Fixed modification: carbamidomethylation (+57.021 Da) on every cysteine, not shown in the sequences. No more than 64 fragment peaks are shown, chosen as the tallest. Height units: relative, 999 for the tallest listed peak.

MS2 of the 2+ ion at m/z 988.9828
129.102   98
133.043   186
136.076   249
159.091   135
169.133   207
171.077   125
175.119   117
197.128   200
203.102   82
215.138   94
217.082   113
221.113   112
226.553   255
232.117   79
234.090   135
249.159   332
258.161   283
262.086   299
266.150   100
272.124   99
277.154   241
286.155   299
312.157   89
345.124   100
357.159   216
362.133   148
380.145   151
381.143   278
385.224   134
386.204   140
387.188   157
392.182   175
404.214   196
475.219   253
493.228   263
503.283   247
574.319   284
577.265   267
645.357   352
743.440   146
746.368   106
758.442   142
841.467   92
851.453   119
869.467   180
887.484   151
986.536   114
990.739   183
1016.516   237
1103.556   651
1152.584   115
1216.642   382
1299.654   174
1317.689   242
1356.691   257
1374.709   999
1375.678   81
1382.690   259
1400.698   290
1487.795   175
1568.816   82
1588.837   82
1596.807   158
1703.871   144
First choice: WVVLFSHPADFTPVCTT
Reliability: confident, 99%
Mods: only the fixed ones
Molecular formula: C93H133N21O25S
Backbone bonds with an ion: 8 of 16
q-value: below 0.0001
From protein: Peroxiredoxin (Ferpe_1805, H9UEB5)
Taxon: Fervidobacterium pennivorans
Termini: one end was not made by the enzyme
Order taken from the database: W1-V2, L4-H7, P8-D10, P13-V14
Fragment ions:
- 133.043: imm. C(cam)
- 159.091: imm. W
- 203.102: y_2-H2O
- 221.113: y_2
- 258.161: a_2
- 286.155: b_2
- 357.159: PVC internal
- 381.143: y_3
- 385.224: b_3
- 577.265: y_5
- 841.467: a_7
- 851.453: b_7-H2O
- 869.467: b_7
- 1152.584: b_10
- 1299.654: b_11
- 1382.690: b_12-H2O
- 1400.698: b_12
- 1568.816: a_14
- 1596.807: b_14

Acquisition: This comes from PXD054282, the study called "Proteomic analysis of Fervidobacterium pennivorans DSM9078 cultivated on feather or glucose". The sample was taken from Fervidobacterium pennivorans DSM 9078. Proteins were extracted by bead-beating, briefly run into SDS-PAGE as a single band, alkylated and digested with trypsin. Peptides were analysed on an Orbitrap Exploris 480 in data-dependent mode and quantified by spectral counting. Recorded for this sample: strain: DSM 9078; genome: CP003260. Enzymatic digestion was performed using trypsin. The experiment used Orbitrap Exploris 480 as its mass spectrometer.